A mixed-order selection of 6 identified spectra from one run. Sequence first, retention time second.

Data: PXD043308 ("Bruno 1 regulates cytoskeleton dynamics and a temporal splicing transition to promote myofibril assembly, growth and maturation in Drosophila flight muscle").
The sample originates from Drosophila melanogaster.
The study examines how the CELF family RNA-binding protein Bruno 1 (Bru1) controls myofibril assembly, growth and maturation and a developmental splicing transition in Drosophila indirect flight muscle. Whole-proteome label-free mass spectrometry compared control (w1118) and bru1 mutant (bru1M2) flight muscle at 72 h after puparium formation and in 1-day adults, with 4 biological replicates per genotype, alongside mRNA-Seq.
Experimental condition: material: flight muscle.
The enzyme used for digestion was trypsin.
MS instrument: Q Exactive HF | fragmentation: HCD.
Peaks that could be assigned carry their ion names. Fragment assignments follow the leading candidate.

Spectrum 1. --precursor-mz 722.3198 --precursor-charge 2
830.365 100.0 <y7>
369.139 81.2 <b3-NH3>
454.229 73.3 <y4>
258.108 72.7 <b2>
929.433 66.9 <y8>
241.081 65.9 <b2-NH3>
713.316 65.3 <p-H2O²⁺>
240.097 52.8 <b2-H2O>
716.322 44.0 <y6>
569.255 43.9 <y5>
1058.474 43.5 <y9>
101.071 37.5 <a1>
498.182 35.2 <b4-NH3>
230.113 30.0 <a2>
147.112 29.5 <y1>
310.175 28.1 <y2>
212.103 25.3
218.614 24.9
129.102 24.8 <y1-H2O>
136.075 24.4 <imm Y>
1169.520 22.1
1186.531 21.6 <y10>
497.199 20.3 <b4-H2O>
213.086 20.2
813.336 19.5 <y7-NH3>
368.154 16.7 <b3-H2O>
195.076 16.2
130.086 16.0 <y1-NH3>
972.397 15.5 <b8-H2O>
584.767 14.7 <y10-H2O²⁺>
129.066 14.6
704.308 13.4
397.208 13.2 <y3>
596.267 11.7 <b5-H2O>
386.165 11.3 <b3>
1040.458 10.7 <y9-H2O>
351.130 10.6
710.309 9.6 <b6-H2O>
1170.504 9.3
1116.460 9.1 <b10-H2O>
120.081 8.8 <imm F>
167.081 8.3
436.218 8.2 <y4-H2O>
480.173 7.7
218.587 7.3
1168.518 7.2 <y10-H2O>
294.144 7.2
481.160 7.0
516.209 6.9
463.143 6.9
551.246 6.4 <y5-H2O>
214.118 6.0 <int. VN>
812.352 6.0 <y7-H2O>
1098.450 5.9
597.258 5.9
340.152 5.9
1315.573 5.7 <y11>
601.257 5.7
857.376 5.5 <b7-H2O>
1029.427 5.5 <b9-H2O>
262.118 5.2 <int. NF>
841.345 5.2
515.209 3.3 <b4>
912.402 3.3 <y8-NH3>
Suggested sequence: QEQEVNFDGSYK
Probability: 99%
Elution time: 42.1 minutes

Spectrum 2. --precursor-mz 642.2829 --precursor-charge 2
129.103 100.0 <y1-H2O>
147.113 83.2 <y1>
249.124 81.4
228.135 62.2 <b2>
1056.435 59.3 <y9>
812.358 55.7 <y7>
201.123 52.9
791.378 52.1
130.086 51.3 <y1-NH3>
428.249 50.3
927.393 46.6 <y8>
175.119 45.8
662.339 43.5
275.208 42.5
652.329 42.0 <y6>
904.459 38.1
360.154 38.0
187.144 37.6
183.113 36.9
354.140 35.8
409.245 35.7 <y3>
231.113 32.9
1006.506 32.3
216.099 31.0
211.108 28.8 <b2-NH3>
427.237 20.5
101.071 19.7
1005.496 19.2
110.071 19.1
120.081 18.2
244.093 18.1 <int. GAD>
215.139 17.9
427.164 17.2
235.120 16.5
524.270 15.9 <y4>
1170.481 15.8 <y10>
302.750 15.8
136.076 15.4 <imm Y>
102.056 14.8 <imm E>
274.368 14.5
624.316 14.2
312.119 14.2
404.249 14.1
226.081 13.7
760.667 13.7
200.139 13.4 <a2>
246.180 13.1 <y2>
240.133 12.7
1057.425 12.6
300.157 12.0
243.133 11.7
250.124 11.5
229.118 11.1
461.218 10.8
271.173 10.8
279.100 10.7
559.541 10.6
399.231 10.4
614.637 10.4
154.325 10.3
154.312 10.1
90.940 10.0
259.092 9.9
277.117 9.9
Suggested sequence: INEDC[Carbamidomethyl]GADYVK
Probability: 99%
Elution time: 37.8 minutes

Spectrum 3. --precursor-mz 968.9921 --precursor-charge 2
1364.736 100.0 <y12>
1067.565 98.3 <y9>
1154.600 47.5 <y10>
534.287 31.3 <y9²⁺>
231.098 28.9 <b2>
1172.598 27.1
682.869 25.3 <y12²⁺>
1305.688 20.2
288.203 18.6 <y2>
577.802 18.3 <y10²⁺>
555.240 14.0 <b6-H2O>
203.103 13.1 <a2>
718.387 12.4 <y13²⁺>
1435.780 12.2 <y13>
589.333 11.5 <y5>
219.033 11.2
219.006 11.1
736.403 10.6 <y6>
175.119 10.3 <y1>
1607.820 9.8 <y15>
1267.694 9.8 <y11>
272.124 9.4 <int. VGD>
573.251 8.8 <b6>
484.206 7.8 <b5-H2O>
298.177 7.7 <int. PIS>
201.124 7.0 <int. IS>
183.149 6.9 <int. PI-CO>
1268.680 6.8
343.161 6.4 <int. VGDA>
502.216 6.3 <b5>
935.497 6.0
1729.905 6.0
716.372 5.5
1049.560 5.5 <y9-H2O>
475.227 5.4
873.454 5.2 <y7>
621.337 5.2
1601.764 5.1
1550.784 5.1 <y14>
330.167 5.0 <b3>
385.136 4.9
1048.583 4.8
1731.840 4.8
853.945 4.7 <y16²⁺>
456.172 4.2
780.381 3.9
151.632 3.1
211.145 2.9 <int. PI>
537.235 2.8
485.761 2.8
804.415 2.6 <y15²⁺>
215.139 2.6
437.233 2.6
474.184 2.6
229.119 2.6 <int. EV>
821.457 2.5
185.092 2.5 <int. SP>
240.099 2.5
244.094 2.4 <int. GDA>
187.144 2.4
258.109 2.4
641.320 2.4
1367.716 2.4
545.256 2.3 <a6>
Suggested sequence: TEVGDAPISPPHFTAELR
Probability: 99%
Elution time: 55.7 minutes

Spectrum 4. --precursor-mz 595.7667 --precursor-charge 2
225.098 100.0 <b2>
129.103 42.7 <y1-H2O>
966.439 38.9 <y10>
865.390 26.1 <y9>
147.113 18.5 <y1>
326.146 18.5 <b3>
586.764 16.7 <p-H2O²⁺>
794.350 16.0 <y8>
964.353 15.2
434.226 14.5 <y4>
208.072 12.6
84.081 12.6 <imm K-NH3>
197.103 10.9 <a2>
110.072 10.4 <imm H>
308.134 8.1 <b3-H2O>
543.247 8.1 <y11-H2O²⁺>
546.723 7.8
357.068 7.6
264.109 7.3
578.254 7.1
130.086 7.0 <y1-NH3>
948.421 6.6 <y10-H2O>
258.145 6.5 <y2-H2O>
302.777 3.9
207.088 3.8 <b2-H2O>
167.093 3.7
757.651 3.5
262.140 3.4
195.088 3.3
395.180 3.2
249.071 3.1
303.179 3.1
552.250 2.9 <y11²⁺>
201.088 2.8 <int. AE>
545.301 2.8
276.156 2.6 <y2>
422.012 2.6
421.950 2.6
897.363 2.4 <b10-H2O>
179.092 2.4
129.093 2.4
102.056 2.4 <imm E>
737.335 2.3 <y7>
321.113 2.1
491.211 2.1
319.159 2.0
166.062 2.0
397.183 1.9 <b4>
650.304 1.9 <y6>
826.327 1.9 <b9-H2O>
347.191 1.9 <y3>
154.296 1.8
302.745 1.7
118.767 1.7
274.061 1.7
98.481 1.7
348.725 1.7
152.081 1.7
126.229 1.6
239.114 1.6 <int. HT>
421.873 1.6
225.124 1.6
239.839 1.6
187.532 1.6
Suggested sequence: SHTAGSTDSAEK
Probability: 99%
Elution time: 18.3 minutes

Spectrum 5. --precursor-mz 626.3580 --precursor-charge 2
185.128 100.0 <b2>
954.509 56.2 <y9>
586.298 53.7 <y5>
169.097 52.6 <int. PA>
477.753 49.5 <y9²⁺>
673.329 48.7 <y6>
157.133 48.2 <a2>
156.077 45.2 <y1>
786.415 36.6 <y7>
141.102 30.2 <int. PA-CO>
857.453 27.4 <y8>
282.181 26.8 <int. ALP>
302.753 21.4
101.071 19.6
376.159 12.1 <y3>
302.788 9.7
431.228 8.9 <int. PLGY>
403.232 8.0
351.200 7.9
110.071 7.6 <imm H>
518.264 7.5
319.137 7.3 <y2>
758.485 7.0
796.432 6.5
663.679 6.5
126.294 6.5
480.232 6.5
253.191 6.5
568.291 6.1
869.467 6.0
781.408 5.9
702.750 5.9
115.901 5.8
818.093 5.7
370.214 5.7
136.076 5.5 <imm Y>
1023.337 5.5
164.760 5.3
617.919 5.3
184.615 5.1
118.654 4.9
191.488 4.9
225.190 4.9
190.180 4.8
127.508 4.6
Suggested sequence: LALPALSPLGYH
Probability: 99%
Elution time: 66.5 minutes

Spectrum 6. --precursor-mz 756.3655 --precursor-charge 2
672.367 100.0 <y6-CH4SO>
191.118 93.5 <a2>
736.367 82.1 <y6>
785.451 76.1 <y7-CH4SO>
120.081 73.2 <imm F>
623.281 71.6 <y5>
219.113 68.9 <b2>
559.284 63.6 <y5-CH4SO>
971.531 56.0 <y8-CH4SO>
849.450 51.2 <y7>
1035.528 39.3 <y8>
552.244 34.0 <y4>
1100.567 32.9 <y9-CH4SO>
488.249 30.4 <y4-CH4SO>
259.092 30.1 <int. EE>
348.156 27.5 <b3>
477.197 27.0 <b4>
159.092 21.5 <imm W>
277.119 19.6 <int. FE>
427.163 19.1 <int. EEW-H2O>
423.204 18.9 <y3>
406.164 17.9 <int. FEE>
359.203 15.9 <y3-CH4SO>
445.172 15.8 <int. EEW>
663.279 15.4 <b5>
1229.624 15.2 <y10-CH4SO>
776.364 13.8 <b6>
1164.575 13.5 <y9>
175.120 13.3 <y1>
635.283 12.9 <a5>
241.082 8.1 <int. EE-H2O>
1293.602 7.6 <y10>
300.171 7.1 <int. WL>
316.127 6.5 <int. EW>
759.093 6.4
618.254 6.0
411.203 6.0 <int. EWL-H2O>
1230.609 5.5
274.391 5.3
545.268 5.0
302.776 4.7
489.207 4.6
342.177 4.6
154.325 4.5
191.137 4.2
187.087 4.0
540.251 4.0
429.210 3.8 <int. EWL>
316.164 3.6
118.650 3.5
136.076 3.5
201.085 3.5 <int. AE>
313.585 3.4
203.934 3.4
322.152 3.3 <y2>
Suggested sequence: AFEEWLLAETM[Oxidation]R
Probability: 99%
Elution time: 67.0 minutes